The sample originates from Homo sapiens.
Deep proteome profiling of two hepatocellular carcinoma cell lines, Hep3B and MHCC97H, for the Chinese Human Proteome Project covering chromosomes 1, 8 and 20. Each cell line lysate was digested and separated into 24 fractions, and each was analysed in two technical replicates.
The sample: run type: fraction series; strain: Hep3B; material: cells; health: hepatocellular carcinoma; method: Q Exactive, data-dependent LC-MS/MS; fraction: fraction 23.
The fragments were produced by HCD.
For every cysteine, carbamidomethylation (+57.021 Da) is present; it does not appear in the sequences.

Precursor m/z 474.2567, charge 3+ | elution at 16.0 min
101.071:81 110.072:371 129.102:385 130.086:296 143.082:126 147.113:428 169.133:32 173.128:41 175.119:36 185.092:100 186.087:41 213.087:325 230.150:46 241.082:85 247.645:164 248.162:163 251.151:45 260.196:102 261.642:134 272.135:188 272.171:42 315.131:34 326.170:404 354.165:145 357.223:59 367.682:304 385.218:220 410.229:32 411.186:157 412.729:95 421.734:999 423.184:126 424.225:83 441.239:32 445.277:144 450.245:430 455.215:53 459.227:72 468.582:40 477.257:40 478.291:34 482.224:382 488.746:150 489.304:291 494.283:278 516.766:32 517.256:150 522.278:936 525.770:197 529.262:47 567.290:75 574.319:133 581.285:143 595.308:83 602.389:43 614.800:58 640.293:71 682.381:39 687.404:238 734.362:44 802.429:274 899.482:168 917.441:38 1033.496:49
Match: RDLHPDLEGQLK
Chance of being right: 0.99
Modifications: none
Formula: C61H101N19O20
Cleavages seen: 10 of 11
Protein: UDP-glucose:glycoprotein glucosyltransferase 1 (UGGT1, Q9NYU2)
Residues the ladder does not order: R1-D2
Ion assignments: 522.28 is b4, 450.25 is y8^2+, 147.11 is y1, 326.17 is PDL internal, 129.10 is y1-H2O, 110.07 is H immonium, 213.09 is PD internal, 367.68 is b6^2+, 130.09 is y1-NH3, 494.28 is a4, 802.43 is y7, 687.40 is y6, 385.22 is b3, 272.14 is b2, 899.48 is y8, 488.75 is b8^2+, 517.26 is b9^2+, 445.28 is y4, 581.29 is b10^2+, 261.64 is b4^2+, 574.32 is y5, 260.20 is y2, 185.09 is PD-CO internal, 424.23 is b7^2+, 101.07 is Q immonium, 640.29 is PDLEGQ internal, 357.22 is a3, 455.22 is PDLE internal, 1033.50 is b9, 251.15 is LH internal, 734.36 is b6, 186.09 is GQ internal, 468.58 is prec-NH3^3+, 315.13 is EGQ internal, 441.24 is y8-H2O^2+